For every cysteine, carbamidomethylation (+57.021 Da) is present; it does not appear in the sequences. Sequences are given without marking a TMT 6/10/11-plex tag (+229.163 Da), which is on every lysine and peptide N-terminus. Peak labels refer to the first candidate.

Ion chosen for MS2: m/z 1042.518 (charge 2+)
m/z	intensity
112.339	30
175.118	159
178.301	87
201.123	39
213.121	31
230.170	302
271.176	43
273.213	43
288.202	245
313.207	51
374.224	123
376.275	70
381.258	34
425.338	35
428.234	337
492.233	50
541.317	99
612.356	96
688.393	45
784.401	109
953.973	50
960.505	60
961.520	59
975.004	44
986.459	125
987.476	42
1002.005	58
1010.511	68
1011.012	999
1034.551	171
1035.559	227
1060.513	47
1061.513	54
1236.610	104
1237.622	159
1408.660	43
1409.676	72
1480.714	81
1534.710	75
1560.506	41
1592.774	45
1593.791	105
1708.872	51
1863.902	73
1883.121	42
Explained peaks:
175.118,y1
288.202,y2
688.393,y6
1034.551,y9
1236.610,y11
1408.660,y13
1592.774,y15
492.233,b2
271.176,y2-NH3
960.505,y8-NH3
428.234,b2-CH4SO
541.317,b3-CH4SO
784.401,b6-CH4SO
986.459,b8-CH4SO
1010.511,prec-CH4SO++
230.170,intact tag
Putative peptide: M(ox)DLAGDSDGW(kyn)VSLAELR
Match confidence: 40%
Observed mass: 2083.021 Da

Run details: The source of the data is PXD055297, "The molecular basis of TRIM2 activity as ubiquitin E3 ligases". The study covers Homo sapiens and Mus musculus. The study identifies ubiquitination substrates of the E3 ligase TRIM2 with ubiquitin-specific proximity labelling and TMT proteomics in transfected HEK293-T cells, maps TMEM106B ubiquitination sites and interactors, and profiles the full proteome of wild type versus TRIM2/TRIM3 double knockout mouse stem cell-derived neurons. Sample conditions: method: TMT isobaric labelling, high pH reversed-phase fractionation, nanoLC-MS/MS DDA; fraction: fraction 11. The sample was digested using trypsin. Note that fragmentation was by HCD.